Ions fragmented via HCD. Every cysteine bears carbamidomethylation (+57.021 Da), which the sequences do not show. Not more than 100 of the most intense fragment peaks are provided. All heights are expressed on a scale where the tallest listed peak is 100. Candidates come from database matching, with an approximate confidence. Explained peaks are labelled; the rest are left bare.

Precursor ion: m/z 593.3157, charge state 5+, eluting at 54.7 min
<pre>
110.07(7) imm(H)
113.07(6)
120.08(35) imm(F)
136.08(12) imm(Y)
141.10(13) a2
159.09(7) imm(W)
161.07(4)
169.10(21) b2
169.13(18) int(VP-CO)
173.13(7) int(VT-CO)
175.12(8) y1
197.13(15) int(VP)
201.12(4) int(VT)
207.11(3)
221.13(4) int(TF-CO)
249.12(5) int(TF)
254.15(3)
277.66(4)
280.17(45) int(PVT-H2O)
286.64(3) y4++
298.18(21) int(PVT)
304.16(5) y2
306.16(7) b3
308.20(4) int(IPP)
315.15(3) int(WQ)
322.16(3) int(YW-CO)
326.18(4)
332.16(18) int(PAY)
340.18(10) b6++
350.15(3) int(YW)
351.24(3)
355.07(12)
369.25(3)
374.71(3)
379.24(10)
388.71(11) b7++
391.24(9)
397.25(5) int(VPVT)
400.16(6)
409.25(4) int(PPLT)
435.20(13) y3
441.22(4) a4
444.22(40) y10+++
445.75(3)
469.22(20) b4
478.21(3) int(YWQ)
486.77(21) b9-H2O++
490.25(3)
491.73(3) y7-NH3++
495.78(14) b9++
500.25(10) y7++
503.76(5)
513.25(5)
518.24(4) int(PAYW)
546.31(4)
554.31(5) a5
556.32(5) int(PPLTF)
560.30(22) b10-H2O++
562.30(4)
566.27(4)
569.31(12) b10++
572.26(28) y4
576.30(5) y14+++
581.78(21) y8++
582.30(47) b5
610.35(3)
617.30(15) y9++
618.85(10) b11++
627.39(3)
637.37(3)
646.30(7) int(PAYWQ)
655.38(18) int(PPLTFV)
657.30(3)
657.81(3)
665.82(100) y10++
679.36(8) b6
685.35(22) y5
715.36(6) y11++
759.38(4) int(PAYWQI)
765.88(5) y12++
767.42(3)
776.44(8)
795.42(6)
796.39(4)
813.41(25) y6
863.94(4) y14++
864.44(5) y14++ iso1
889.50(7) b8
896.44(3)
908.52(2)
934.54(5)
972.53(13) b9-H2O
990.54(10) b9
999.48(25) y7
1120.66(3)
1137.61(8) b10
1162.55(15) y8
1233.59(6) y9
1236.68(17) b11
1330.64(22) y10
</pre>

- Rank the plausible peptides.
  PAHYIPPLTFVPVTVPAYWQIHMER (99%)

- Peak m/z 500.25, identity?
  mz=500.25; ion=y7++; description=the last 7 residues (WQIHMER), charge 2+

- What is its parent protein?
  Napsin-A (NAPSA, O96009), residues 240 to 264.

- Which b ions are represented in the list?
  b2, b3, b4, b5, b6, b7, b8, b9, b10 and b11.